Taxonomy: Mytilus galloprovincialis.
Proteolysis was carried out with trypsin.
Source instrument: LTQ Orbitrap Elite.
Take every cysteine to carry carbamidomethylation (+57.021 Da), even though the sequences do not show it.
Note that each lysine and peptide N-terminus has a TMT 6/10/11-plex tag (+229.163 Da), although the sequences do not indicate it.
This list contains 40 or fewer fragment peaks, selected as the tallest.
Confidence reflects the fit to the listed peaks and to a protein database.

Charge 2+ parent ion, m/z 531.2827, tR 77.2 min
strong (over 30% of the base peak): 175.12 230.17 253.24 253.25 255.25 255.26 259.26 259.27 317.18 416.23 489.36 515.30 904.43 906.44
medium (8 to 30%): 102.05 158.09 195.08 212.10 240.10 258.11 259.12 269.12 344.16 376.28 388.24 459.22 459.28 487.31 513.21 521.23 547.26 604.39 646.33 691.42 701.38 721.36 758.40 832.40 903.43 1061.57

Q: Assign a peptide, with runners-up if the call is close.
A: {"GEVWGER": 0.99}

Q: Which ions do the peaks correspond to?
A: y1 (175.12), y4 (547.26), y5 (646.33), b2 (416.23), b3 (515.30), b4 (701.38), b5 (758.40), y1-NH3 (158.09), y3-NH3 (344.16), a2 (388.24), a3 (487.31), Imm-E (102.05), intact tag (230.17)

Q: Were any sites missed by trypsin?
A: There are none.

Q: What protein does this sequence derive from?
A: Small subunit ribosomal protein S34 (MGAL_10B074684, A0A8B6HMQ1), residues 65 to 71.

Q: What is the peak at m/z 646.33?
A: For m/z 646.33, the assignment is y5: the last 5 residues (VWGER), charge 1+.